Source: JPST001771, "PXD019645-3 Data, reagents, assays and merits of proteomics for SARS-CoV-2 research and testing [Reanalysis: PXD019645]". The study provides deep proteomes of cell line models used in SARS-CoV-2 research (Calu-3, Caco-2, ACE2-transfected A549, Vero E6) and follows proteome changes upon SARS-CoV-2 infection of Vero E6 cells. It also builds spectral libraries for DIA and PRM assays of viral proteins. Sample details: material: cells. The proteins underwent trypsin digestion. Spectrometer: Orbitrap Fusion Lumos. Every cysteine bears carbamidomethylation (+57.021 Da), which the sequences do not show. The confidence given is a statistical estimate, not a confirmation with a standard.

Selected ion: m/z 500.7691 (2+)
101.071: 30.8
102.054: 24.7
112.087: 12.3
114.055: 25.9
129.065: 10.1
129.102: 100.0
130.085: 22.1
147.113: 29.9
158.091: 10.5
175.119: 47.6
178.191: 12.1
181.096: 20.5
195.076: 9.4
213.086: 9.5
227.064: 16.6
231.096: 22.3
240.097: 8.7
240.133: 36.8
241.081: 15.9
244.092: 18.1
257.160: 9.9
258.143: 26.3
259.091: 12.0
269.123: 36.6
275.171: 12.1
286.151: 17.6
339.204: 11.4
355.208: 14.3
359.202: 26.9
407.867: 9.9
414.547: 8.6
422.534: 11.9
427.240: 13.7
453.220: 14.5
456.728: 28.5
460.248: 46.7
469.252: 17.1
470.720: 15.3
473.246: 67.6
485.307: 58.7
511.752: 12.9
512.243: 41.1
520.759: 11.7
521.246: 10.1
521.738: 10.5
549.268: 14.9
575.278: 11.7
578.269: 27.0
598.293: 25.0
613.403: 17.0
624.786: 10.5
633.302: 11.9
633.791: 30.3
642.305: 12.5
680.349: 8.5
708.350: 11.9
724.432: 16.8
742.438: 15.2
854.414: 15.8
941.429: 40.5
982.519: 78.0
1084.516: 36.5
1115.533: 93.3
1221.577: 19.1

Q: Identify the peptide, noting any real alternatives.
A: EEEKPLQK
Match probability: 99%
Lower-ranked matches: none

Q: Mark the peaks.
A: imm(Q) at 101.07, a1 at 102.05, y1-H2O at 129.10, y1-NH3 at 130.09, y1 at 147.11, a2 at 231.10, b2-H2O at 241.08, y2-H2O at 257.16, y2-NH3 at 258.14, b2 at 259.09, y2 at 275.17, int PLQ at 339.20, y7-H2O++ at 427.24, y4 at 485.31, y5 at 613.40, b6-H2O at 708.35, y6-H2O at 724.43, y6 at 742.44, b7 at 854.41

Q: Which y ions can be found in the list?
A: y1, y2, y4, y5 and y6.